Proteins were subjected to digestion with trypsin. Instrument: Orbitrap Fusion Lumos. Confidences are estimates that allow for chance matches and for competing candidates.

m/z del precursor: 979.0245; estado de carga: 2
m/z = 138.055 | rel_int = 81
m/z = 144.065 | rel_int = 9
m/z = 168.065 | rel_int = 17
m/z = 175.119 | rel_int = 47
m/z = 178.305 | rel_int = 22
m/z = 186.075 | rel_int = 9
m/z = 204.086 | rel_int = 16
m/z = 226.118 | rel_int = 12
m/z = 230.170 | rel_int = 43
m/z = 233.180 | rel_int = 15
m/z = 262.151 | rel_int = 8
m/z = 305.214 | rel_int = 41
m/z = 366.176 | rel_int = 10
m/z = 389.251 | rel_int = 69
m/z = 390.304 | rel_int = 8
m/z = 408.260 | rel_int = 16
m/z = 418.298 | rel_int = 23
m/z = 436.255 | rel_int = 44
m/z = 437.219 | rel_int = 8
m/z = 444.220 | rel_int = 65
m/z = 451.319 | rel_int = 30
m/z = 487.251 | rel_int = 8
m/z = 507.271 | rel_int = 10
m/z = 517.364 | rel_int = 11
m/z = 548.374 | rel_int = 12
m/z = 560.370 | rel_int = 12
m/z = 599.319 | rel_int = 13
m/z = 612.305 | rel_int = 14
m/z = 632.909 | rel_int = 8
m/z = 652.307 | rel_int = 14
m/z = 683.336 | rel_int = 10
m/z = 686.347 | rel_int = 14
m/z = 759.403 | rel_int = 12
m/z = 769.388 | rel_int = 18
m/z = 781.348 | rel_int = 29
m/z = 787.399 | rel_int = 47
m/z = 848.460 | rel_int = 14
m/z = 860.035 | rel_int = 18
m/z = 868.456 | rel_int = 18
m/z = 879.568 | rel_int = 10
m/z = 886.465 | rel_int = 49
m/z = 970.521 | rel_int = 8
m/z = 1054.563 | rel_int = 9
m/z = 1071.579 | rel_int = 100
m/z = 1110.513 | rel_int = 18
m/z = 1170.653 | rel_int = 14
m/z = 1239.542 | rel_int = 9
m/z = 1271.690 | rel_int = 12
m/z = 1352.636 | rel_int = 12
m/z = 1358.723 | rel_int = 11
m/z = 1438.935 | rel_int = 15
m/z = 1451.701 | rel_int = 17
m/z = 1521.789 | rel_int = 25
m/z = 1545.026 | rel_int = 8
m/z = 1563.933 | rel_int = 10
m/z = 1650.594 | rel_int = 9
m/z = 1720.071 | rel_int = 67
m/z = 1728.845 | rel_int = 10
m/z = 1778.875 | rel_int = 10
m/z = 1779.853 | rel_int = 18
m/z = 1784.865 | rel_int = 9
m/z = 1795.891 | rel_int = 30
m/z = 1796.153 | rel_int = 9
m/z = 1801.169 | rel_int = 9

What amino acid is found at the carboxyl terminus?
Arginine, written R.

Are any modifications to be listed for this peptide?
Yes, the peptide has a TMTpro tag on the N-terminus.

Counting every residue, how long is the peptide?
It has 15 residues.

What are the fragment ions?
y1 +R at 175.119 | y3 +LT at 389.251 | y10 at 1071.579 | y11 +V at 1170.653 | y12 +T at 1271.690 | y13 +S at 1358.723 | y14 +Y at 1521.789 | b1 +(tmtpro)-M at 436.255 | b2 +Y at 599.319 | b3 +S at 686.347 | b4 +T at 787.399 | b5 +V at 886.465 | y4-NH3 at 487.251 | y10-NH3 at 1054.563 | b4-H2O at 769.388 | b5-H2O at 868.456 | a1 at 408.260 | a4 at 759.403 | intact tag at 305.214

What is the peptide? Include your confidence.
(tmtpro)-MYSTVPQASALDLTR
Estimated probability: 99%

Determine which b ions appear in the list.
b1, b2, b3, b4 and b5.

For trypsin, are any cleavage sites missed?
None present.